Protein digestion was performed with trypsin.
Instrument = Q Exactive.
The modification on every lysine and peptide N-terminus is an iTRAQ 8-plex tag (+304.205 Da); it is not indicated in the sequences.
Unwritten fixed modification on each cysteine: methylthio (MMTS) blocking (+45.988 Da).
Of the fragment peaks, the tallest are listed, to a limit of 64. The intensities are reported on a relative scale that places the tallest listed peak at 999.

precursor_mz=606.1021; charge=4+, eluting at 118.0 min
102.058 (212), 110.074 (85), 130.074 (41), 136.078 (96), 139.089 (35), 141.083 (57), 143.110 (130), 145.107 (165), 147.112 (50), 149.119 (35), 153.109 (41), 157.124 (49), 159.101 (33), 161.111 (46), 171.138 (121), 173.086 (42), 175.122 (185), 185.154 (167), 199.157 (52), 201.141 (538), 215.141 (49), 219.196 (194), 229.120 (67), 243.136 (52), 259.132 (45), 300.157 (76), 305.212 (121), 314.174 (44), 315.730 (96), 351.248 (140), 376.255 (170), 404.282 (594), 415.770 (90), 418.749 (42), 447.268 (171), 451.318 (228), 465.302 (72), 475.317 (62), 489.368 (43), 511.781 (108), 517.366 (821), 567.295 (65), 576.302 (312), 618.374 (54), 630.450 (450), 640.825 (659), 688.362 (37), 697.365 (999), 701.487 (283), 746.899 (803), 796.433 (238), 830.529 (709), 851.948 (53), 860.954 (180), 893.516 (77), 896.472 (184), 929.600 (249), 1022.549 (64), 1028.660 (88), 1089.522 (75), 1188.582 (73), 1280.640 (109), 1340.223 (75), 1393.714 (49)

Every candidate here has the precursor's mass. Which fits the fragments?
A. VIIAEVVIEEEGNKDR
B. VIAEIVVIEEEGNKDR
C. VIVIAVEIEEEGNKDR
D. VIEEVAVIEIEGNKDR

Option A. Matches among the b and y ions: 21 for A, 18 for B, 14 for C and 8 for D.

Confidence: very strong, 99%
Matched peaks:
y1 175.122
int IE-CO 215.141
int EV 229.120
int IE 243.136
int AEV 300.157
intact tag 305.212
int IAE 314.174
b1 404.282
y4(2+) 418.749
a2 489.368
y6(2+) 511.781
b2 517.366
y7-H2O(2+) 567.295
y7(2+) 576.302
b3 630.450
y8(2+) 640.825
y9-H2O(2+) 688.362
y9(2+) 697.365
b4 701.487
y10(2+) 746.899
y11(2+) 796.433
b5 830.529
y12-H2O(2+) 851.948
y12(2+) 860.954
y5 893.516
y13(2+) 896.472
b6 929.600
y6 1022.549
b7 1028.660
y8 1280.640
y9 1393.714